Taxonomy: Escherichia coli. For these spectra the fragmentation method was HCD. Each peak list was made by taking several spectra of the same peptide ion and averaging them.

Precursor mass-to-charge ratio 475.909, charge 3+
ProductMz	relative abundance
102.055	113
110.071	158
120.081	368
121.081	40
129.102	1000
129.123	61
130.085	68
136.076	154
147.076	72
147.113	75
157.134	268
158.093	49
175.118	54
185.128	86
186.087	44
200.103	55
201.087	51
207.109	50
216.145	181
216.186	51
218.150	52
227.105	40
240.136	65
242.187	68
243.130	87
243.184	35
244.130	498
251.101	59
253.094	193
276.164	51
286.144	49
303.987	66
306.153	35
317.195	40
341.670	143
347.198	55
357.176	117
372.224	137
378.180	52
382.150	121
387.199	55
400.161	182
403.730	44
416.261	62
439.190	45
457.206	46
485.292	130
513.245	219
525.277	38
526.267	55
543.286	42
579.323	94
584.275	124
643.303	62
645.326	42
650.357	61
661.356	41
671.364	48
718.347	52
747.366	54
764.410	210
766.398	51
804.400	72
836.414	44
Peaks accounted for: E immonium (102.06), H immonium (110.07), F immonium (120.08), F immonium isotope (121.08), y1 (147.08), y2-NH3 (227.11), y2 (244.13), b2 (253.09), int(GGEL) (357.18), y3 (372.22), b7++ (378.18), b3-H2O (382.15), b3 (400.16), y4 (485.29), b4 (513.25), b5 (584.28), y6 (671.36)
Possible peptides:
#1 HDFIANGGELKPQ - 99%
Modifications: none
Calculated monoisotopic mass: 1424.7048 Da
Bonds covered: 9 of 12
Protein match: Intermembrane phospholipid transport system lipoprotein MlaA (mlaA, P76506)
Protein's organism: Escherichia coli
Residues whose order the peaks leave open: H1-D2, N6-G7, G8-E9